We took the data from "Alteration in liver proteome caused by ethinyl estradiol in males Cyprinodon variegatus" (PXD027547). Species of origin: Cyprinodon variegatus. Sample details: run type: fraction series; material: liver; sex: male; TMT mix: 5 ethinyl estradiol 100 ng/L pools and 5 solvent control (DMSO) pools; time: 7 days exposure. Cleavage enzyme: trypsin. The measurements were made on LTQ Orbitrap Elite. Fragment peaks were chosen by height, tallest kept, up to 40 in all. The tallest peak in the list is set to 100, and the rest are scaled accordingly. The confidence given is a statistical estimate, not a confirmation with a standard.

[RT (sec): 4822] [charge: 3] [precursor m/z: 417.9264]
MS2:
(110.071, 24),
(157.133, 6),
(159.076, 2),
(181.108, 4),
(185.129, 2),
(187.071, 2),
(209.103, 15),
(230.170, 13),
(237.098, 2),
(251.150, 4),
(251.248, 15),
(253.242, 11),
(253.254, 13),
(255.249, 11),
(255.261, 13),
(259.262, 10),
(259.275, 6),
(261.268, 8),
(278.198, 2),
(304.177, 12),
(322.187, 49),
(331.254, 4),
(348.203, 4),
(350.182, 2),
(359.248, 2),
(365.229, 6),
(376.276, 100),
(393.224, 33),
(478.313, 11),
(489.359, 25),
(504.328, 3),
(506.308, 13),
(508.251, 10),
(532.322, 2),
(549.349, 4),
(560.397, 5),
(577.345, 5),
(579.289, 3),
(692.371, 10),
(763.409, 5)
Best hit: ALHALADALK[TMT6plex] (prob. 99%)
Modifications: a TMT 6/10/11-plex tag on K10 | Calculated monoisotopic mass: 1250.7550 Da | Precursor error: +1.9 ppm | Matched intensity: 75% | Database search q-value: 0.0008 | Species: Cyprinodon variegatus | Order taken from the database: A1-L2
Peaks accounted for:
imm. H: 110.071
a2: 157.133
internal-AD-CO: 159.076
internal-HA-CO: 181.108
b2: 185.129
internal-AD: 187.071
internal-HA: 209.103
tag ion: 230.170
internal-LH: 251.150
b3-H2O: 304.177
b3: 322.187
y1-NH3: 359.248
a4: 365.229
y1: 376.276
b4: 393.224
a5: 478.313
y2: 489.359
b5: 506.308
a6: 549.349
y3: 560.397
b6: 577.345
b7: 692.371
b8: 763.409